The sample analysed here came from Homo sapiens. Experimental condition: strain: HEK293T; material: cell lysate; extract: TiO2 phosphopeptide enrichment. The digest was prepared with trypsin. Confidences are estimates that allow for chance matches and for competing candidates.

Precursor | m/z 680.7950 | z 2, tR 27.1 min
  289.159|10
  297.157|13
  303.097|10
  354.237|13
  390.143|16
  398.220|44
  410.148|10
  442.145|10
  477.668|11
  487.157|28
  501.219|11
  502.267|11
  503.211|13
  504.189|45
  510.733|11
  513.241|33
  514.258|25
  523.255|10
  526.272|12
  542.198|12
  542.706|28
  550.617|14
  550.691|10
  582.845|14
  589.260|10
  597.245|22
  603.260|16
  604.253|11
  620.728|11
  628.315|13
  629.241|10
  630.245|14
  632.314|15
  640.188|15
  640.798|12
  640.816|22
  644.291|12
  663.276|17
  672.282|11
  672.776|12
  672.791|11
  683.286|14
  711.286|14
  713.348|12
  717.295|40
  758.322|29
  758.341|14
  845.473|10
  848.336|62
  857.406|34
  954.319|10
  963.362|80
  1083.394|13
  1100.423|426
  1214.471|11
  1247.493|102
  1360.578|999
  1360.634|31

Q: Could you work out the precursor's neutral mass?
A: The m/z less the proton mass (1.00728), all multiplied by 2, is 1359.575 Da.

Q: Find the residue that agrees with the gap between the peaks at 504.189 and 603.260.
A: Observed 99.071, residue mass 99.068, matched to valine (V).

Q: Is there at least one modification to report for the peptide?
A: Yes, report phosphorylation on Y9.

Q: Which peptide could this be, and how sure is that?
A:
1. LFHDMNVNY[Phospho]K (99%)

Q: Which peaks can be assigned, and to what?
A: y2 = 390.143 | b3 = 398.220 | y3-NH3 = 487.157 | y3 = 504.189 | b4 = 513.241 | y8-NH3 2+ = 542.198 | y4 = 603.260 | b5 = 644.291 | prec-NH3 2+ = 672.282 | y5 = 717.295 | b6 = 758.322 | y6 = 848.336 | b7 = 857.406 | y7 = 963.362 | y8-NH3 = 1083.394 | y8 = 1100.423 | b9 = 1214.471 | y9 = 1247.493 | prec = 1360.578

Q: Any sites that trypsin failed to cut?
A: No, none.

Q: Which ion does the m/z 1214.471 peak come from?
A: m/z 1214.471 is labelled b9, which refers to the first 9 residues (LFHDMNVNY), charge 1+.

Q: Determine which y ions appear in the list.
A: y2, y3, y4, y5, y6, y7, y8 and y9.

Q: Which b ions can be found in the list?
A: b3, b4, b5, b6, b7 and b9.